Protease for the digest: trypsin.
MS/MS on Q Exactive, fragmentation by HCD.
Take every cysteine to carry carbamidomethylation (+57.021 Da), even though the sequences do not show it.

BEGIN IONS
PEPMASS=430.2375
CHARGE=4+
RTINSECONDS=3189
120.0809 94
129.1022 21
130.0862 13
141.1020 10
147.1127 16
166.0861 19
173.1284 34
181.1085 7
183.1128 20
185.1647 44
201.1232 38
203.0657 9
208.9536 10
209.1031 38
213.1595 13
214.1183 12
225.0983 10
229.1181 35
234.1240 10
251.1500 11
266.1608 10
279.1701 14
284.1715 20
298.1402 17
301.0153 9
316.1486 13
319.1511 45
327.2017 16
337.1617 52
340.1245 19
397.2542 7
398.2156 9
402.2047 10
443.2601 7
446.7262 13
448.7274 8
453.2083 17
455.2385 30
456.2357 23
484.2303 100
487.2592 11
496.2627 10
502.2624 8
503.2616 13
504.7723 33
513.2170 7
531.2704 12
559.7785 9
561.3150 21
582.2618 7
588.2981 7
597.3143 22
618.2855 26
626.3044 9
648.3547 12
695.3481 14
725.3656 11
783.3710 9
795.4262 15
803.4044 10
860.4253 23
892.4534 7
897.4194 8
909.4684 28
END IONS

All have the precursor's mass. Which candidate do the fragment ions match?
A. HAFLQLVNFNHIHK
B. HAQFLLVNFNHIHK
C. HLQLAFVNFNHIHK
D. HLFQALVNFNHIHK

Candidate B, HAQFLLVNFNHIHK. The b and y ions that match come to 12 for A, 14 for B, 10 for C and 12 for D.

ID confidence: confident, 99%
Annotated peaks:
immonium F 120.0809
y1-H2O 129.1022
y1-NH3 130.0862
y1 147.1127
a2 181.1085
internal-LV-CO 185.1647
b2 209.1031
internal-LV 213.1595
internal-VN 214.1183
internal-HI 251.1500
y2-H2O 266.1608
y2 284.1715
b3-H2O 319.1511
internal-LVN 327.2017
b3 337.1617
y3 397.2542
y6++ 398.2156
y7-NH3++ 446.7262
y7++ 455.2385
a4 456.2357
b4 484.2303
y8-NH3++ 496.2627
y8++ 504.7723
internal-NFNH 513.2170
y9++ 561.3150
b5 597.3143
y5 648.3547
y6 795.4262
y7 909.4684